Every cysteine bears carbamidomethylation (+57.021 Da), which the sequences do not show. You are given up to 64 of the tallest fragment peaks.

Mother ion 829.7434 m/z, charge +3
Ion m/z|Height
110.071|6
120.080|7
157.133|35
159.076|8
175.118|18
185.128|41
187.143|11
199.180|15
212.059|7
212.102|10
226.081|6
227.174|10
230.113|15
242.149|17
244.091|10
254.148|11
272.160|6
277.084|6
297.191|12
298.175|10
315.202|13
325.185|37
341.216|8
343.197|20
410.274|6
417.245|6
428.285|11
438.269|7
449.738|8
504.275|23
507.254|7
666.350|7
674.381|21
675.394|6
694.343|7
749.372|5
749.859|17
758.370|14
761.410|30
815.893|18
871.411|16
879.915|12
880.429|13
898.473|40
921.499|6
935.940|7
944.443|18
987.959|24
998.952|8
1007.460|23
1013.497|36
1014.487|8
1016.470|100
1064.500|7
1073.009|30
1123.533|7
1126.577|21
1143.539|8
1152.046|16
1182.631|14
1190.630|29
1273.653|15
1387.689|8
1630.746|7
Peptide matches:
1) LAGTLGSEQDQNFLN(+0.98)HSGISLER - secure
PTMs: deamidation on N15
Elemental formula: C105H167N31O39
Precursor error: +1.9 ppm
Source protein: RIMS-binding protein 2 (Rimbp2, Q80U40)
Measured neutral mass: 2486.208 Da
Assigned peaks:
immonium H	110.071
immonium F	120.080
a2+	157.133
GT internal	159.076
y1+	175.118
b2+	185.128
AGT-H2O internal	212.102
AGT internal	230.113
b3+	242.149
QD internal	244.091
GTL-H2O internal	254.148
GTL internal	272.160
a4+	315.202
b4-H2O+	325.185
b4+	343.197
y3+	417.245
b5-H2O+	438.269
y8++	449.738
y4+	504.275
y9++	507.254
y6+	674.381
y6+ 13C	675.394
y12++	694.343
y13-H2O++	749.372
y13-NH3++	749.859
y13++	758.370
y7+	761.410
y14++	815.893
y15-NH3++	871.411
y15++	879.915
y15++ 13C	880.429
y8+	898.473
b18++	935.940
y16++	944.443
y17++	987.959
y18-H2O++	1007.460
y9+	1013.497
y9+ 13C	1014.487
y18++	1016.470
y19-NH3++	1064.500
y19++	1073.009
y20++	1123.533
y10+	1126.577
y21-NH3++	1143.539
y21++	1152.046
y11+	1273.653
y12+	1387.689

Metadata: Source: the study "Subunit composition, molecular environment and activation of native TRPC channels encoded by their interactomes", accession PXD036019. Species listed for the study: Mus musculus and Rattus norvegicus. Digested with trypsin.